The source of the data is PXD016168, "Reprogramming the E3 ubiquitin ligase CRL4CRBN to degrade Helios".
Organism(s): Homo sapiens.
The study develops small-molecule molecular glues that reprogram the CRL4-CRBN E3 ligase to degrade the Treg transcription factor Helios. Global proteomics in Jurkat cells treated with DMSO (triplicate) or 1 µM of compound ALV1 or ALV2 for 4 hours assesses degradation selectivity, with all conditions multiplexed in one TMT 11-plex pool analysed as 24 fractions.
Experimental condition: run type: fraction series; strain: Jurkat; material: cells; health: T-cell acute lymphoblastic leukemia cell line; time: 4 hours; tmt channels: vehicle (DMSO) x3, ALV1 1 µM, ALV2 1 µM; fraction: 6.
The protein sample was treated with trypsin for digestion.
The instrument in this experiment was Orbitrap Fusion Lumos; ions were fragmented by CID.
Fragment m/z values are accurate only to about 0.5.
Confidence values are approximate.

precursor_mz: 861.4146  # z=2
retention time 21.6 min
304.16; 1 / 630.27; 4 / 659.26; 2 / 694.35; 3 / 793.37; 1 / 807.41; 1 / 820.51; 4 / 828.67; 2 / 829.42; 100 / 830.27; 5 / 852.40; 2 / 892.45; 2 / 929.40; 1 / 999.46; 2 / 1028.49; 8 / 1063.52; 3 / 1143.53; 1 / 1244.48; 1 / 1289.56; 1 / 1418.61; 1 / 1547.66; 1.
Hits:
  [+229.1629]-TM[+15.9949]TDVVGNPEEER (prob. 99%)
Elemental formula: C67[13C]4H117N18[15N]O28S
Calculated monoisotopic mass: 1720.8141 Da
Matched intensity: 16%
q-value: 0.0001
From protein: SWI/SNF-related matrix-associated actin-dependent regulator of chromatin subfamily D member 1 (SMARCD1, Q96GM5)
Identified fragments:
y2 304.16
y5 659.26
b4 694.35
b5 793.37
b6 892.45
y9 1028.49
b8 1063.52
b10 1289.56
b11 1418.61
b12 1547.66